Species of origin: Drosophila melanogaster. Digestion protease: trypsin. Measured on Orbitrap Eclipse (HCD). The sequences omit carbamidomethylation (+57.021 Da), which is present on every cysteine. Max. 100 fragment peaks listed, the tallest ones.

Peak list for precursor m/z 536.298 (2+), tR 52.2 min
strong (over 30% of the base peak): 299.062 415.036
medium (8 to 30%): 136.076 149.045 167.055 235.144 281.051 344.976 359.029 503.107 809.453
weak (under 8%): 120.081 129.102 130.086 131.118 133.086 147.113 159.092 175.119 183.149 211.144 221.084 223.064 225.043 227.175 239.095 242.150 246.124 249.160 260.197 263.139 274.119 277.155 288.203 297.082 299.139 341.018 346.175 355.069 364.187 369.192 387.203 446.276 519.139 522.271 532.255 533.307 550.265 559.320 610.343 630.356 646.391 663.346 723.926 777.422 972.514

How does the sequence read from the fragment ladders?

The precursor at m/z 536.298, charge 2+, has a neutral mass of 1070.581 Da.

Start at 19.018 (water plus a proton) and follow the y series from the C-terminus:
y1 147.113: +128.095 = K
y2 260.197: +113.084 = L/I
y3 446.276: +186.079 = W
y4 533.307: +87.031 = S
y5 646.391: +113.084 = L/I
y6 809.453: +163.062 = Y
y7 972.514: +163.061 = Y
From the final y ion to the whole peptide (MH+): 99.07 = V

Result: VYYLSWLK, 1070.580 Da (calculated). The steps do not tell L from I, so the letters chosen there are not shown by the ladders.

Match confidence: very high, 99%
Fragment matches: 136.076 (imm(Y)) | 235.144 (a2) | 809.453 (y6) | 972.514 (y7) | 533.307 (y4) | 646.391 (y5) | 263.139 (b2) | 129.102 (y1-18) | 159.092 (imm(W)) | 260.197 (y2) | 446.276 (y3) | 147.113 (y1) | 387.203 (int LSW) | 369.192 (int LSW-18) | 550.265 (int YLSW) | 364.187 (int YLS) | 130.086 (y1-17) | 346.175 (int YLS-18)